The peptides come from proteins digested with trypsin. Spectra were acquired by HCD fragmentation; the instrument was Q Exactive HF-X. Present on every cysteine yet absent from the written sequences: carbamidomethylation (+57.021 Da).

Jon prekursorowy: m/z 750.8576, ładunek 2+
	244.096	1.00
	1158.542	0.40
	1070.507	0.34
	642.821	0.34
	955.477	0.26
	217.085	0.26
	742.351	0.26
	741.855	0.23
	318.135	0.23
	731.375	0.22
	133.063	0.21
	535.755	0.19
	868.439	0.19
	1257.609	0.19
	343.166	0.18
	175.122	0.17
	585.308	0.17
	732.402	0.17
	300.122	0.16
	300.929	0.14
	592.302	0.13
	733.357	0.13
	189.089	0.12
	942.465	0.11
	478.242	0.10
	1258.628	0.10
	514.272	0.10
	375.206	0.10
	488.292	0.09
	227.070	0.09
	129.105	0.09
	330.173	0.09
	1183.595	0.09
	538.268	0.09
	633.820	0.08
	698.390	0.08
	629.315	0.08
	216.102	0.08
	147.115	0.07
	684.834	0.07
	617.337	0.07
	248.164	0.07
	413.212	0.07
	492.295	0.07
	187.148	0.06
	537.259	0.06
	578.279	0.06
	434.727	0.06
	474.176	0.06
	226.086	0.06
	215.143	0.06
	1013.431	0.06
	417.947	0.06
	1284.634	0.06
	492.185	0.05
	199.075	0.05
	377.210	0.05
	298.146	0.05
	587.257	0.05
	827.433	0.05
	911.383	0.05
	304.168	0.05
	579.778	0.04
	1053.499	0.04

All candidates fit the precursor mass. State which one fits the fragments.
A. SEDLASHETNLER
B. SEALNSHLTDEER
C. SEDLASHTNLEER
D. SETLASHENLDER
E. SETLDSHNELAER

Answer: E

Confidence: 99%
Annotated peaks: 175.122: y1, 189.089: a2, 199.075: b2-H2O, 217.085: b2, 300.122: b3-H2O, 304.168: y2, 318.135: b3, 330.173: TLD internal, 375.206: y3, 413.212: b4-H2O, 434.727: y7²⁺, 478.242: y8²⁺, 488.292: y4, 535.755: y9²⁺, 592.302: y10²⁺, 617.337: y5, 633.820: y11-H2O²⁺, 642.821: y11²⁺, 731.375: y6, 741.855: parent-H2O²⁺, 742.351: parent-NH3²⁺, 868.439: y7, 955.477: y8, 1013.431: b9, 1070.507: y9, 1183.595: y10, 1284.634: y11